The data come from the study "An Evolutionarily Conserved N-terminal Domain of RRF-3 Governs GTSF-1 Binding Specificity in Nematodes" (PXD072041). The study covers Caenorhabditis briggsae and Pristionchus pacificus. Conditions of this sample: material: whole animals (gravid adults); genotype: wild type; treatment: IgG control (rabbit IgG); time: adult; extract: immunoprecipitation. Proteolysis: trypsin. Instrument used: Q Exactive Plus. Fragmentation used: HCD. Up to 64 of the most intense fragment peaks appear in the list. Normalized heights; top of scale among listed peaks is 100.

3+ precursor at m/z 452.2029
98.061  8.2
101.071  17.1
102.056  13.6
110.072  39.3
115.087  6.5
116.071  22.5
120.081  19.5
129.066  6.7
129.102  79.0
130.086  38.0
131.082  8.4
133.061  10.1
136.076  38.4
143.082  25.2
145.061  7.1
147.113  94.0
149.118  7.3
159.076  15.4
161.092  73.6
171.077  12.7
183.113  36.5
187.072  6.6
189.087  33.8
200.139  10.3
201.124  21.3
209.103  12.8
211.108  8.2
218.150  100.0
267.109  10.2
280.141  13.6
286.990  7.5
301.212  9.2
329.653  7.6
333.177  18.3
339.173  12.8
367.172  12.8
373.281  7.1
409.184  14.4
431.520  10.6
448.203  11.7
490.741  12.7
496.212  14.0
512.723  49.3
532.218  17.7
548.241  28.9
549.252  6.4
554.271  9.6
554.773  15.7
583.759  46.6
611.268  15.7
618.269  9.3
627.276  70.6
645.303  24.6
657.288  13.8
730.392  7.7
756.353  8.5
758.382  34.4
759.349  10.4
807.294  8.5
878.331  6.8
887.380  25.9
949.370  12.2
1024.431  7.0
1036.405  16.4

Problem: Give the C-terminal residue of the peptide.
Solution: Lysine, written K.

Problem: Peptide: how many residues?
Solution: A total of 12 residues.

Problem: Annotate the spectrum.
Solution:
y(1)	147.113
y(2)	218.150
y(3)	333.177
y(4)	448.203
y(5)	611.268
y(7)	887.380
y(8)	1024.431
y(8)++	512.723
y(9)++	548.241
y(10)++	583.759
y(11)++	627.276
b(2)	189.087
y(1)-H2O	129.102
y(1)-NH3	130.086
y(2)-H2O	200.139
y(2)-NH3	201.124
y(11)-H2O++	618.269
b(2)-H2O	171.077
a(2)	161.092
internal AA-CO	115.087
internal SA-CO	131.082
internal AA	143.082
internal SA	159.076
internal DA	187.072
internal AH	209.103
internal HE	267.109
internal AAH	280.141
internal SAAH	367.172
internal AAHE	409.184
imm(E)	102.056
imm(H)	110.072
imm(F)	120.081
imm(Y)	136.076

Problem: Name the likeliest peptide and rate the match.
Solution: TSAAHEFYDDAK
Conf.: very strong
Other possibilities: none

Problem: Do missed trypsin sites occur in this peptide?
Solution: It has none.

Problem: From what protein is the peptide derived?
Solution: Uncharacterized protein (WBGene00117036, A0A2A6CP70, Pristionchus pacificus), residues 151 to 162.

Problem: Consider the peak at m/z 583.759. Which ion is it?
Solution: The signal at m/z 583.759 corresponds to y(10)++, namely the last 10 residues (AAHEFYDDAK), charge 2+.